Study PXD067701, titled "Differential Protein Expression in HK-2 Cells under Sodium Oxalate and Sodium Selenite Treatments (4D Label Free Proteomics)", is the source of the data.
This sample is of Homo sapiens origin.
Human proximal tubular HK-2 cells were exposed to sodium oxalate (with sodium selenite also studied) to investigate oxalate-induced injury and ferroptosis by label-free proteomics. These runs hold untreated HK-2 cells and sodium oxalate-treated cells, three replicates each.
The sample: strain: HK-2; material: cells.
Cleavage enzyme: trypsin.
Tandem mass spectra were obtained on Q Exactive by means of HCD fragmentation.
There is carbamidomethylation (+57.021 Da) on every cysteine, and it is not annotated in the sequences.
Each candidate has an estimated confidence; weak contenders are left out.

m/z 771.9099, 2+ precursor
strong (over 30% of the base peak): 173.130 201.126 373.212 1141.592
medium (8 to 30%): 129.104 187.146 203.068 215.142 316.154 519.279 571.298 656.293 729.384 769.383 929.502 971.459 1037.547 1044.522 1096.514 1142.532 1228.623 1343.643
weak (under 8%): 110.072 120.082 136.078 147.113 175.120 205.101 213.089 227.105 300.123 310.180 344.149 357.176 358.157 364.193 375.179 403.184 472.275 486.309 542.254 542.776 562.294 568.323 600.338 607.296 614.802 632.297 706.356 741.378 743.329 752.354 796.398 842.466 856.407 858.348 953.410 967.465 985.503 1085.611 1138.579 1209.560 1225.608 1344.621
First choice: FGISTPGSDLHVNAK
Conf.: 0.65
Observed mass: 1541.805 Da
Matched peaks:
| m/z | ion |
|---|---|
| 201.126 | y2-NH3 |
| 1037.547 | y10 |
| 519.279 | y10++ |
| 129.104 | y1-H2O |
| 147.113 | y1 |
| 1225.608 | y12 |
| 1138.579 | y11 |
| 120.082 | imm(F) |
| 205.101 | b2 |
| 110.072 | imm(H) |
| 568.323 | y5 |